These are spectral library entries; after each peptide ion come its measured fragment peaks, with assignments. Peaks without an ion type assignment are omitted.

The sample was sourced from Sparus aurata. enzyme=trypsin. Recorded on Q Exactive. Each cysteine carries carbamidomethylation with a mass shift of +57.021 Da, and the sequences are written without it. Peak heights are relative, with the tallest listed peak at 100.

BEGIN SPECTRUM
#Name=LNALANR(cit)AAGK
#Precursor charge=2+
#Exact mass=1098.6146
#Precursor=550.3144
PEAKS
84.081  20 Imm-K-NH3; 86.097  100 Imm-L/I; 129.102  21 y1-H2O; 130.086  4 y1-NH3; 147.113  15 y1;
187.107  15 y2-NH3; 200.139  4 a2; 204.134  5 y2; 211.107  8 b2-NH3; 228.134  28 b2;
275.171  7 y3; 299.171  29 b3; 346.209  15 y4; 688.376  7 y7; 801.453  6 y8;
872.494  8 y9
END SPECTRUM
Est. probability: 0.99